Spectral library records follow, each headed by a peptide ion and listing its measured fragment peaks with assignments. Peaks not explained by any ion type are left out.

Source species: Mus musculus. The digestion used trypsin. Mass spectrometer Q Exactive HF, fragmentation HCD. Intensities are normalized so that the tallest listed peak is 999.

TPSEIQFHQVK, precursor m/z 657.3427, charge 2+
- 120.080 217 = immonium F
- 129.102 999 = y1-H2O
- 130.086 283 = y1-NH3
- 147.112 320 = y1
- 171.112 751 = a2
- 199.107 204 = b2
- 246.180 224 = y2
- 314.133 177 = int PSE
- 374.241 181 = y3
- 415.182 296 = b4
- 511.299 156 = y4
- 606.817 140 = y10++
- 899.504 153 = y7
- 1115.588 265 = y9
Confidence in the match: 99%

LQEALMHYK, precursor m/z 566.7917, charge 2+
- 129.102 276 = y1-H2O
- 130.086 147 = y1-NH3
- 136.076 169 = immonium Y
- 147.112 213 = y1
- 225.122 581 = b2-NH3
- 241.110 91 = int MH-CO
- 242.149 928 = b2
- 258.106 166 = int QE
- 269.105 232 = int MH
- 273.133 194 = int HY-CO
- 292.164 97 = y2-H2O
- 301.128 405 = int HY
- 310.175 577 = y2
- 314.170 134 = int EAL
- 329.143 99 = int QEA
- 371.189 132 = b3
- 382.189 146 = int LMH
- 425.205 113 = b4-NH3
- 432.167 130 = int MHY
- 447.233 938 = y3
- 453.224 107 = int ALMH
- 501.243 206 = y8-H2O++
- 501.741 222 = y8-NH3++
- 578.274 462 = y4
- 691.351 252 = y5
- 762.394 539 = y6
- 873.419 251 = y7-H2O
- 874.411 98 = y7-NH3
- 891.435 999 = y7
- 1002.468 313 = y8-NH3
Confidence in the match: 99%

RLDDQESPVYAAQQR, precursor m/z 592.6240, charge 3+
- 136.075 612 = immonium Y
- 169.133 372 = int PV-CO
- 175.118 296 = y1
- 197.128 256 = int PV
- 200.102 122 = int AQ
- 201.123 198 = int LD-CO
- 229.117 269 = int LD
- 431.233 140 = y3
- 500.243 331 = b4
- 502.271 461 = y4
- 573.308 597 = y5
- 628.300 269 = b5
- 729.351 115 = a6
- 736.370 999 = y6
- 757.343 391 = b6
- 816.384 196 = a7
- 826.365 350 = b7-H2O
- 835.439 236 = y7
- 844.375 514 = b7
- 932.491 395 = y8
- 1012.500 215 = a9
- 1040.496 243 = b9
Confidence in the match: 99%

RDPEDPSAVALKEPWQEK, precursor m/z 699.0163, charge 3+
- 129.102 769 = y1-H2O
- 130.086 158 = y1-NH3
- 147.112 290 = y1
- 159.090 162 = immonium W
- 171.112 143 = int AV
- 258.107 162 = int QE
- 258.143 275 = y2-H2O
- 272.133 238 = b2
- 390.167 153 = b7-H2O++
- 412.196 150 = int PWQ
- 425.686 250 = b8-H2O++
- 613.255 999 = b5
- 687.342 663 = y5
- 779.322 257 = b7-H2O
- 797.340 168 = b7
- 798.366 232 = y6-H2O
- 816.391 178 = y6
- 868.374 650 = b8
- 944.475 258 = y7
- 967.434 165 = b9
- 1038.478 236 = b10
- 1057.572 226 = y8
- 1128.599 195 = y9
- 1151.558 178 = b11
Confidence in the match: 99%

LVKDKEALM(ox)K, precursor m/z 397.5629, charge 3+
- 129.102 999 = y1-H2O
- 130.086 202 = y1-NH3
- 147.112 187 = y1
- 185.164 444 = a2
- 213.159 33 = b2
- 230.148 148 = y2-CH4SO
- 294.147 125 = y2
- 372.221 34 = int KDK
- 407.228 36 = y3
- 414.272 41 = y4-CH4SO
- 457.770 47 = y8-CH4SO++
- 478.265 48 = y4
- 489.769 54 = y8++
- 543.313 53 = y5-CH4SO
- 786.429 115 = y7-CH4SO
- 832.427 31 = y7-H2O
- 850.427 60 = y7
Confidence in the match: 99%

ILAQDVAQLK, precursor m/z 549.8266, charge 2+
- 129.102 742 = y1-H2O
- 130.086 53 = y1-NH3
- 147.112 92 = y1
- 157.132 81 = int LA-CO
- 185.127 69 = int LA
- 199.179 999 = a2
- 200.102 190 = int AQ
- 227.174 507 = b2
- 242.184 62 = y2-H2O
- 260.196 109 = y2
- 299.170 58 = int VAQ
- 315.128 153 = int AQD
- 370.242 64 = y3-H2O
- 371.226 94 = y3-NH3
- 388.253 93 = y3
- 414.197 127 = int AQDV
- 459.290 242 = y4
- 558.358 179 = y5
- 673.385 266 = y6
- 784.418 140 = y7-NH3
- 801.442 136 = y7
- 872.479 687 = y8
- 985.569 112 = y9
Confidence in the match: 99%